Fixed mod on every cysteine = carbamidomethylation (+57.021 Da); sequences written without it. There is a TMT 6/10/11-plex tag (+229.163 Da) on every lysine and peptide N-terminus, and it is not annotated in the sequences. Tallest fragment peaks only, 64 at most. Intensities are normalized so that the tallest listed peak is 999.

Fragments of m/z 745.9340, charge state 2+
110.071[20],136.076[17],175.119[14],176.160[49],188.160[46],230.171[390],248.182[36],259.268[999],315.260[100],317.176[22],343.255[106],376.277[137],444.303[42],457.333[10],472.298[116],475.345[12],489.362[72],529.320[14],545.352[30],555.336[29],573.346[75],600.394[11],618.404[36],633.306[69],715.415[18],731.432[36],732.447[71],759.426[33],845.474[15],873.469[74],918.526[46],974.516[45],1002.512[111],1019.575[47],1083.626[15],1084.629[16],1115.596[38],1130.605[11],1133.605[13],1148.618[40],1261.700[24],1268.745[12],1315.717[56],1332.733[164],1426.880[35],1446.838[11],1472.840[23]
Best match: LETWNELK, very strong, 99%
Modified residues: only the fixed ones
Theoretical neutral mass: 1489.8546 Da
Matched intensity: 51%
Protein match: Uncharacterized protein YuaE (yuaE, O32078)
Organism: Bacillus subtilis
Order taken from the database: none
Peak annotations:
- 376.28: y1
- 489.36: y2
- 618.40: y3
- 732.45: y4
- 918.53: y5
- 1019.58: y6
- 1148.62: y7
- 343.26: b1
- 472.30: b2
- 573.35: b3
- 759.43: b4
- 873.47: b5
- 1002.51: b6
- 1115.60: b7
- 600.39: y3-H2O
- 715.42: y4-NH3
- 1130.61: y7-H2O
- 555.34: b3-H2O
- 315.26: a1
- 444.30: a2
- 545.35: a3
- 731.43: a4
- 845.47: a5
- 974.52: a6
- 230.17: cleaved tag

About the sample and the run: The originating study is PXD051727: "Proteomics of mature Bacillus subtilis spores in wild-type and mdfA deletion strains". Source organism: Bacillus subtilis PY79. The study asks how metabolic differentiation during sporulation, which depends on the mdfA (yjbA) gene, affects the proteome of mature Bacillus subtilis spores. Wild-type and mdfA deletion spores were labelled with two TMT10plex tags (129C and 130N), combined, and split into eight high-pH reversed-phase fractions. Recorded for this sample: strain: PY79; material: mature spores; extract: high pH reversed-phase peptide fraction; fraction: 4. Proteins were subjected to digestion with trypsin. Which instrument? Orbitrap Fusion.